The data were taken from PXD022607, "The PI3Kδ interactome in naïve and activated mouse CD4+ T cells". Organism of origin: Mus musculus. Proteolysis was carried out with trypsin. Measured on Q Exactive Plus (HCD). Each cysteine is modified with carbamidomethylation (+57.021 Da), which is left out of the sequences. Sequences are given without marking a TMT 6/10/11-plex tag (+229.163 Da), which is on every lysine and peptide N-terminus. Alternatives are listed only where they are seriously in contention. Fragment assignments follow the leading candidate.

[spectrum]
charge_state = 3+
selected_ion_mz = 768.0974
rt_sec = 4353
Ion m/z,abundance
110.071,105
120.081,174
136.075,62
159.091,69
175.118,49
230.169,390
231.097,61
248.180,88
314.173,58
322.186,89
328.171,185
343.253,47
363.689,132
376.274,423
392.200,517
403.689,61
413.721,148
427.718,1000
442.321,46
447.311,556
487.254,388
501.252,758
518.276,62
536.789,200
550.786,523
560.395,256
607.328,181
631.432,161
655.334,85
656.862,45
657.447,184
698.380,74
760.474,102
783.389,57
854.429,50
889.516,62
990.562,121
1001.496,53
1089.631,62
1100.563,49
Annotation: y1 +K 376.274; y2 +A 447.311; y3 +I 560.395; y4 +A 631.432; y5 +E 760.474; y6 +E 889.516; y7 +T 990.562; y8 +V 1089.631; b3 +NSS 518.276; b4 +H 655.334; b4^2 328.171; b5^2 +A 363.689; b6 +G 783.389; b6^2 392.200; b7 +A 854.429; b7^2 427.718; b8 +F 1001.496; b8^2 501.252; b9 +V 1100.563; b9^2 550.786; b10^2 +I 607.328; b11^2 +V 656.862; b12-18^2 698.380; internal-TE 231.097; H immonium 110.071; F immonium 120.081; intact tag 230.169
Possible identities: {"NSSHAGAFVIVTEEAIAK": "99%"}
Molecular formula: C97[13C]8H170N24[15N]2O31
Calculated monoisotopic mass: 2301.2734 Da
Error: -1.3 ppm
Organism: Mus musculus
Precursor neutral mass: 2301.270 Da
Residues the ladder does not order: N1-S3